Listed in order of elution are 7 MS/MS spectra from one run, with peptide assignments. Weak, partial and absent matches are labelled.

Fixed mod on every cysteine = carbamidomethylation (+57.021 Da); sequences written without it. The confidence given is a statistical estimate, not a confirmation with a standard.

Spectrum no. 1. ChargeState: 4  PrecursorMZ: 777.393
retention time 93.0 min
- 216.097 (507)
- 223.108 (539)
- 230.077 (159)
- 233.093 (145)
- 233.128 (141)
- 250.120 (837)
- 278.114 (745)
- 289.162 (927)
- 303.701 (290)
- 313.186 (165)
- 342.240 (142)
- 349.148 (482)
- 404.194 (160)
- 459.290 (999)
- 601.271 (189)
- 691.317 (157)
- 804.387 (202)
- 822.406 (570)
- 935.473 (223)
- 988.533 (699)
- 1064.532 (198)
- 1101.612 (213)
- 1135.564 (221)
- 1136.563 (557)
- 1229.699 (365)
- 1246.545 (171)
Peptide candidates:
* NYALNIN[+0.9840]GKTFFFDETGALSNNTLPSKK with an M+1 precursor [0.75]
* NYALN[+0.9840]INGKTFFFDETGALSNNTLPSKK with an M+1 precursor [0.10]
Protein match: Glucosyltransferase-SI (gtfC, P13470); Protein positions: 206-233
What each peak is, taking the likeliest candidate: 216.097 is internal-NT | 250.120 is a2 | 278.114 is b2 | 313.186 is internal-PSK | 349.148 is b3 | 459.290 is y4 | 804.387 is b7 | 988.533 is y9 | 1101.612 is y10 | 1229.699 is y12

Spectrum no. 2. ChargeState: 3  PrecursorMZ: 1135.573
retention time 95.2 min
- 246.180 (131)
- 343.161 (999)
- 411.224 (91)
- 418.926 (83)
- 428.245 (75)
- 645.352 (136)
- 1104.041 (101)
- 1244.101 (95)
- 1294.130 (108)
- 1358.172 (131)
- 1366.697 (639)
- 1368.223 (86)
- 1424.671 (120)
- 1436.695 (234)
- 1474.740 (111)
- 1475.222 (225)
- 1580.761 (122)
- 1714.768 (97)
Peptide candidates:
* INDLTDPNMLAHLLKYDSTQGRFDGNVEVK with an M+1 precursor [0.60]
* something else [0.40]
What each peak is: 246.180 is y2 | 343.161 is b3 | 645.352 is y6 | 1358.172 is y24-NH3^2 | 1366.697 is y24^2 | 1436.695 is y13 | 1474.740 is y26^2

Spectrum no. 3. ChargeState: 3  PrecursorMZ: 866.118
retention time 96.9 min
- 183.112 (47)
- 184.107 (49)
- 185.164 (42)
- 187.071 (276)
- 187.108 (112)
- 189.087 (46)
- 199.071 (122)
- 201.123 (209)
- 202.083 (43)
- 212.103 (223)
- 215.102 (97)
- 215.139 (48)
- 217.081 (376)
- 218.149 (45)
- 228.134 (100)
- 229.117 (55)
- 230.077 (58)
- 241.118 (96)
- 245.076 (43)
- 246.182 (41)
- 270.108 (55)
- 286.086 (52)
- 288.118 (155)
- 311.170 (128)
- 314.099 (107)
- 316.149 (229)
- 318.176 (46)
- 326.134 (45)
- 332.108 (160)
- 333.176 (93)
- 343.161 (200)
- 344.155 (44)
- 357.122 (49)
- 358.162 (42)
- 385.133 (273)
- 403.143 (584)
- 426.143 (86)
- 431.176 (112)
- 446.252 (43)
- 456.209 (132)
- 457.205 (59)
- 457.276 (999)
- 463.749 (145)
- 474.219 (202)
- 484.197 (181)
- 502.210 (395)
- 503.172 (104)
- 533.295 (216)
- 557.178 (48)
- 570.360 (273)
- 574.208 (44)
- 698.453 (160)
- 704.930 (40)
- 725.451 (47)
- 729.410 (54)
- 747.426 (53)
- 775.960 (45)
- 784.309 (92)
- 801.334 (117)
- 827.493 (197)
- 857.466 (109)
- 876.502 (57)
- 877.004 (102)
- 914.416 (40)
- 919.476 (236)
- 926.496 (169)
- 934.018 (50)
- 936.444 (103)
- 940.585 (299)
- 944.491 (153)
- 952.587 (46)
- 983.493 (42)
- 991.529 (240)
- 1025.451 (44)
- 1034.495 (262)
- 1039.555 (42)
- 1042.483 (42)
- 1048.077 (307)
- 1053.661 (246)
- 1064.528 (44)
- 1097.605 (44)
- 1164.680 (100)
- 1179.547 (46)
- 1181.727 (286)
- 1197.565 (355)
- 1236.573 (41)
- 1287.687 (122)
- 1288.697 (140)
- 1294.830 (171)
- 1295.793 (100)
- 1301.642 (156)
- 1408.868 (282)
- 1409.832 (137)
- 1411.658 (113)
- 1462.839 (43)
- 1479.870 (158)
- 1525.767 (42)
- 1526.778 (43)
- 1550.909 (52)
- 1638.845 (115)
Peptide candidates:
* ADTDVIDDSNAANLQILEKLPNVK [0.99]
Intensity explained: 64%; Protein match: Glucosyltransferase-I (gtfB, P08987); Protein positions: 140-163
What each peak is: 184.107 is internal-PN-CO | 187.071 is b2 | 187.108 is internal-DV-CO | 189.087 is internal-DT-CO | 199.071 is internal-DT-H2O | 201.123 is internal-ID-CO | 202.083 is internal-SN | 212.103 is internal-PN | 215.102 is internal-DV | 217.081 is internal-DT | 228.134 is internal-NL | 229.117 is internal-ID | 246.182 is y2 | 270.108 is b3-H2O | 288.118 is b3 | 311.170 is internal-PNV | 314.099 is internal-DTD-H2O | 316.149 is internal-TDV | 332.108 is internal-DTD | 344.155 is internal-SNAA | 385.133 is b4-H2O | 403.143 is b4 | 431.176 is internal-DTDV | 457.276 is y4 | 474.219 is a5 | 484.197 is b5-H2O | 502.210 is b5 | 570.360 is y5 | 698.453 is y6 | 704.930 is y12^2 | 775.960 is y14^2 | 827.493 is y7 | 876.502 is y16^2 | 877.004 is y16^2 isotope | 934.018 is y17^2 | 940.585 is y8 | 991.529 is y18^2 | 1039.555 is y19-NH3^2 | 1048.077 is y19^2 | 1053.661 is y9 | 1097.605 is y20^2 | 1164.680 is y10-NH3 | 1181.727 is y10 | 1294.830 is y11 | 1408.868 is y12 | 1462.839 is y13-NH3 | 1479.870 is y13 | 1550.909 is y14

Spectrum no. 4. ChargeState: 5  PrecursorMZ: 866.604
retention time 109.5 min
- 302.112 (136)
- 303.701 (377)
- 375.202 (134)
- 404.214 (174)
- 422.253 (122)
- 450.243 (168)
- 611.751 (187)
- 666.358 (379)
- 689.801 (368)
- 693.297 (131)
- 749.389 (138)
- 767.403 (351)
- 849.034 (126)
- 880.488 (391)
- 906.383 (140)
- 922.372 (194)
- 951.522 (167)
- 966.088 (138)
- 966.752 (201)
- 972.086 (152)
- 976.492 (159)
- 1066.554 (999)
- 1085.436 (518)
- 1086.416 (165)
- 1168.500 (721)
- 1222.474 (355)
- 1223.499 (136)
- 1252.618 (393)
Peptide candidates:
* KYQFVTIADWYQAAVAHPEIWTESDGVHYNDSSDEGAK with an M+1 precursor [0.90]
Intensity explained: 75%; Protein match: Acetyltransferase (IGS65_007985, A0AAX1K1P1); Protein positions: 535-572
What each peak is: 302.112 is internal-DW | 375.202 is b6-H2O^2 | 404.214 is y4 | 611.751 is y11^2 | 666.358 is b5 | 689.801 is y13^2 | 693.297 is y7 | 749.389 is b6-H2O | 767.403 is b6 | 880.488 is b7 | 922.372 is y9 | 951.522 is b8 | 1066.554 is b9 | 1085.436 is y10 | 1168.500 is y21^2 | 1222.474 is y11 | 1252.618 is b10

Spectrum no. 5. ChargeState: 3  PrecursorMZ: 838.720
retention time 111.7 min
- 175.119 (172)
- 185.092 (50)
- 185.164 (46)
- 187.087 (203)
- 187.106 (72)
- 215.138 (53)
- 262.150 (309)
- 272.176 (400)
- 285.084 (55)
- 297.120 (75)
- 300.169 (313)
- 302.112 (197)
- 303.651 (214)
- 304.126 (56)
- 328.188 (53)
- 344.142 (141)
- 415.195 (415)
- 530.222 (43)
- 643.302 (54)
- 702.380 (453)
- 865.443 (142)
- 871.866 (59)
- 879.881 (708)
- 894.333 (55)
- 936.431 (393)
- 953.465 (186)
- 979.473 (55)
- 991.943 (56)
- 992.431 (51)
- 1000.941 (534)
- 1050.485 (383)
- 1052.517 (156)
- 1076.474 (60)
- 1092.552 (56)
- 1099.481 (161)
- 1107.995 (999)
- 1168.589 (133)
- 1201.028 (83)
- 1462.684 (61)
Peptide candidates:
* LWDVEIPEECELNYPTLESR with a sodium ion in place of a proton (+21.982 Da); the site is not settled [0.90]
Protein match: Alpha-1,4 glucan phosphorylase (IGS65_001035, A0AAX1K3M9); Protein positions: 230-249
What each peak is: 175.119 is y1 | 215.138 is internal-TL | 262.150 is y2 | 272.176 is a2 | 300.169 is b2 | 302.112 is internal-WD | 344.142 is internal-DVE | 415.195 is b3 | 530.222 is internal-WDVE | 643.302 is b5 | 702.380 is y6 | 865.443 is y7 | 879.881 is y14^2 | 936.431 is y15^2 | 979.473 is y8 | 991.943 is y16-H2O^2 | 992.431 is y16-NH3^2 | 1000.941 is y16^2 | 1050.485 is y17^2 | 1092.552 is y9 | 1099.481 is y18-NH3^2 | 1107.995 is y18^2 | 1201.028 is y19^2

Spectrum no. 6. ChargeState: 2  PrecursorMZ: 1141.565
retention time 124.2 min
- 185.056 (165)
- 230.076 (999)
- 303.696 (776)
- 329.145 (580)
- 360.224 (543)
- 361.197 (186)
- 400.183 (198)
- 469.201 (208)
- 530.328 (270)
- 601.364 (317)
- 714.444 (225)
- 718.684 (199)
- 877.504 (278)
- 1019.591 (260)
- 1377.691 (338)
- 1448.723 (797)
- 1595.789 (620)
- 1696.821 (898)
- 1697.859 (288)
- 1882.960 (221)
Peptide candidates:
* N[+0.9840]NVASVTFADNEAAYLAGIAAAK [0.50]
* NN[+0.9840]VASVTFADNEAAYLAGIAAAK [0.45]
Protein match: BMP family protein (lpp, Q4U3W7); Protein positions: 135-157
What each peak is, taking the likeliest candidate: 230.076 is b2 | 329.145 is b3 | 360.224 is y4 | 400.183 is b4 | 469.201 is b5-H2O | 530.328 is y6 | 601.364 is y7 | 714.444 is y8 | 877.504 is y9 | 1019.591 is y11 | 1377.691 is y14 | 1448.723 is y15 | 1595.789 is y16 | 1696.821 is y17 | 1882.960 is y19

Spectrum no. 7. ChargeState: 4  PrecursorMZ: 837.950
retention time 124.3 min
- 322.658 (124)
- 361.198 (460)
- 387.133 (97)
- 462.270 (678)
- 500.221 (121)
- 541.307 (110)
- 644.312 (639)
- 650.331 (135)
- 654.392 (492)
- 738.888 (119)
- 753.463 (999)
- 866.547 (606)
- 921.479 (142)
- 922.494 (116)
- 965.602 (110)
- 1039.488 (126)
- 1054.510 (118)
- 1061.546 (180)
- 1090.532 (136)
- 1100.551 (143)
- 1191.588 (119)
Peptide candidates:
* VRGLDIVIVTTAN[+0.9840]TDEESRELLTGLGMPFAK with an M+2 precursor [0.45]
* VRGLDIVIVTTANTDEESRELLTGLGMPFAK with an M+3 precursor [0.45]
Protein match: Large ribosomal subunit protein uL5 (rplE, Q8DS25); Protein positions: 150-180
What each peak is, taking the likeliest candidate: 462.270 is y4 | 541.307 is b5 | 650.331 is y6 | 654.392 is b6 | 753.463 is b7 | 866.547 is b8 | 921.479 is y9 | 965.602 is b9 | 1090.532 is y20^2 | 1100.551 is b20^2 | 1191.588 is y22^2

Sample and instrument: Species sampled: Streptococcus mutans serotype C. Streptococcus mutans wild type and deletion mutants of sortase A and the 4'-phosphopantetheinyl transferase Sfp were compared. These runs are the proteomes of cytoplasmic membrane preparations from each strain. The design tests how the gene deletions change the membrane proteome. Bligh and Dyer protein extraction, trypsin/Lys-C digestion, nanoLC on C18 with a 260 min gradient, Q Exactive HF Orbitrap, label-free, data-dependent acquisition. Sample details: material: cytoplasmic membrane; medium: Terleckyj defined medium; genotype: sfp deletion. Proteolytic enzyme: trypsin. The instrument in this experiment was Q Exactive HF.